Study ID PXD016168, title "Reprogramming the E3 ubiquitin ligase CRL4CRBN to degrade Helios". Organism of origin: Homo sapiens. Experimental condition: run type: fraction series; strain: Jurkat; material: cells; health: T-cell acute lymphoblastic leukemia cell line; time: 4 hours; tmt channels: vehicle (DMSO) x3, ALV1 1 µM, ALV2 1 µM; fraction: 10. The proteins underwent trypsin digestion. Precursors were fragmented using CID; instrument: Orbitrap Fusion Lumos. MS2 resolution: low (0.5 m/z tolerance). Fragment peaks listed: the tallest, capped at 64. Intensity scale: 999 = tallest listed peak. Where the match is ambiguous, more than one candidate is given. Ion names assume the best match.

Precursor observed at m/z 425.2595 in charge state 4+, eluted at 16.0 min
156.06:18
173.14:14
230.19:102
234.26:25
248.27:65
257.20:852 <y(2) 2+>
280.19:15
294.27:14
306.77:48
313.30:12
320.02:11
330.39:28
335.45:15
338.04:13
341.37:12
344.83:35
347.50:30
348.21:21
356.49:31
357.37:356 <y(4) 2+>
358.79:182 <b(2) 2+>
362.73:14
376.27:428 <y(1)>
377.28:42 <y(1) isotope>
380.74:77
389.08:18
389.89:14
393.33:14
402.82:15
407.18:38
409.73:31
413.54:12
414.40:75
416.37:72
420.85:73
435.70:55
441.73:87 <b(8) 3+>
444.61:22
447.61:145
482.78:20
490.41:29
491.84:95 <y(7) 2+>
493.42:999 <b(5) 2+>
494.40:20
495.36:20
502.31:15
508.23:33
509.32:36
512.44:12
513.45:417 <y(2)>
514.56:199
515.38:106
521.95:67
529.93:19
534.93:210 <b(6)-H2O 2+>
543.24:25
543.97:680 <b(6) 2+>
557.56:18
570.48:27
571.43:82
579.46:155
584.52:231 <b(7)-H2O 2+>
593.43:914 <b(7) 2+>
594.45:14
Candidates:
- (+229.16)-K(+229.16)EPGDTVHK(+229.16), high
Mods: a TMT 6/10/11-plex tag on the N-terminus, a TMT 6/10/11-plex tag on K1 and a TMT 6/10/11-plex tag on K9; Molecular formula: C67[13C]12H131N16[15N]3O21; Precursor error: +0.5 ppm; Bond coverage: 5 of 8; Protein match: p21-activated protein kinase-interacting protein 1 (PAK1IP1, Q9NWT1); Location: 332-340; Precursor neutral mass: 1697.009 Da